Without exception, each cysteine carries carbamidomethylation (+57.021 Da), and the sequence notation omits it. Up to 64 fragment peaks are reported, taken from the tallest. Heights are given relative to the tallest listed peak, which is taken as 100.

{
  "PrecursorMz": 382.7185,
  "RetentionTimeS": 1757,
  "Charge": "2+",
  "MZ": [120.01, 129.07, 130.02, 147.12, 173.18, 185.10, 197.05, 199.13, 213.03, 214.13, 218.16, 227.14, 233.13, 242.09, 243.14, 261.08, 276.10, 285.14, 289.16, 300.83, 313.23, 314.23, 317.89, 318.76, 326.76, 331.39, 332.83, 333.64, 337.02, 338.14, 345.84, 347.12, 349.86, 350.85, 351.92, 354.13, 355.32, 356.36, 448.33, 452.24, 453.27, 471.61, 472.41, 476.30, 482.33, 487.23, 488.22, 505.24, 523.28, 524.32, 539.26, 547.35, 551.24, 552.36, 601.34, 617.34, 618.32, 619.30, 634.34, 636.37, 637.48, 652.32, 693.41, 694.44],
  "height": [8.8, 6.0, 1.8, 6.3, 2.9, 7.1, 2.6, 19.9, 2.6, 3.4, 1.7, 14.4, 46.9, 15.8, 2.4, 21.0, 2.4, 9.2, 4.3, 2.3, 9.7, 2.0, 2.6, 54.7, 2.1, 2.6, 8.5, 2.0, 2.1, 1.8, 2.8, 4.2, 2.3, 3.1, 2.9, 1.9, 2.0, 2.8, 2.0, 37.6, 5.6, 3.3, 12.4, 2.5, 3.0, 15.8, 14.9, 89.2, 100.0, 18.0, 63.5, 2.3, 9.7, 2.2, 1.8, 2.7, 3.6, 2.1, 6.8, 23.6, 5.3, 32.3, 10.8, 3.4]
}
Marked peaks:
147.12 → y1
218.16 → y2
289.16 → y3
452.24 → y4
523.28 → y5
636.37 → y6
318.76 → y6++
693.41 → y7
242.09 → b3
313.23 → b4
476.30 → b5
547.35 → b6
618.32 → b7
214.13 → a3
453.27 → y4 M+1
524.32 → y5 M+1
637.48 → y6 M+1
694.44 → y7 M+1
Candidate peptides:
1. AGIAYAAK (99%)
Modifications: none | Precursor mass error: -0.5 ppm | Backbone bonds with an ion: 7 of 7 | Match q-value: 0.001 | Source protein: Pyruvate dehydrogenase E1 component subunit alpha (pdhA, Q601D7) | Residues: 157-164 | Residues whose order the peaks leave open: none

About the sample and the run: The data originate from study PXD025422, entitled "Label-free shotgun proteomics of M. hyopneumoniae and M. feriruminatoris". The study covers Mesomycoplasma hyopneumoniae 232 and Mycoplasma feriruminatoris. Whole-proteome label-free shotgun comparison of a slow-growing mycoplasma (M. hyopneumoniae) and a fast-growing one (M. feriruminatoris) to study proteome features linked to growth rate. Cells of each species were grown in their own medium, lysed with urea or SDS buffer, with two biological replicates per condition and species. Recorded for this sample: strain: 232; material: cells; medium: Hayflick medium without glucose with 0.5% sodium pyruvate; time: 48 h growth. The proteins underwent trypsin digestion. The peptide ions were fragmented by CID; the mass spectrometer was LTQ Orbitrap Velos. Low-resolution MS/MS; allow 0.5 m/z on fragment masses.